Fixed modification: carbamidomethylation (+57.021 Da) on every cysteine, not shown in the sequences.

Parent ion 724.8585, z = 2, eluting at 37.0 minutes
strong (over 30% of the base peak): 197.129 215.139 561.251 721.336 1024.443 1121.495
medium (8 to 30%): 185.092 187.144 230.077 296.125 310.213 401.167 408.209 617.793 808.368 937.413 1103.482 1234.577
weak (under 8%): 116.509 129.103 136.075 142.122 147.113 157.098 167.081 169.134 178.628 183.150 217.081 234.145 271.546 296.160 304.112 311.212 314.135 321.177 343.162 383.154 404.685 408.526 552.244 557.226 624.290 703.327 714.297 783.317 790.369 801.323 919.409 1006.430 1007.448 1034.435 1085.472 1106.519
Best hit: LTLPSESPSESSSK
Match probability: 0.99
Modified residues: none | Molecular formula: C60H101N15O26 | Monoisotopic mass: 1447.7042 Da | Backbone bonds with an ion: 10 of 13 | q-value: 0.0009 | Protein match: Serine-repeat antigen protein 6 (SERA6, Q9TY96) | Location: 489-502 | Observed mass: 1447.702 Da | Order not shown by the fragments: L1-T2, P8-E10
Peak assignments: 147.113 is y1 +K | 234.145 is y2 +S | 321.177 is y3 +S | 408.209 is y4 +S | 721.336 is y7 +PSE | 808.368 is y8 +S | 404.685 is y8(2+) | 937.413 is y9 +E | 1024.443 is y10 +S | 1121.495 is y11 +P | 561.251 is y11(2+) | 1234.577 is y12 +L | 617.793 is y12(2+) | 215.139 is b2 +LT | 129.103 is y1-18 | 703.327 is y7-18 | 1006.430 is y10-18 | 1103.482 is y11-18 | 552.244 is y11-18(2+) | 197.129 is b2-18 | 310.213 is b3-18 | 187.144 is a2 | 157.098 is int(PS-28) | 167.081 is int(PS-18) | 185.092 is int(PS) | 217.081 is int(SE) | 296.125 is int(PSE-18) | 304.112 is int(SES) | 314.135 is int(PSE) | 401.167 is int(PSES)

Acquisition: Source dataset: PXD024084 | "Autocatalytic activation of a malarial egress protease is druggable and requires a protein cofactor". Derived from Plasmodium falciparum 3D7. Schizont lysates were immunoprecipitated with anti-HA magnetic beads, separated by SDS-PAGE, and Coomassie bands were excised and digested in-gel with trypsin. Nano-LC on a C18 EasySpray column, DDA on an Orbitrap Fusion Lumos. Recorded for this sample: material: schizonts (in human erythrocytes); extract: anti-HA immunoprecipitate, SDS-PAGE gel band; fraction: gel band A. Proteins were subjected to digestion with trypsin. Acquisition details: instrument Orbitrap Fusion Lumos, fragmentation HCD.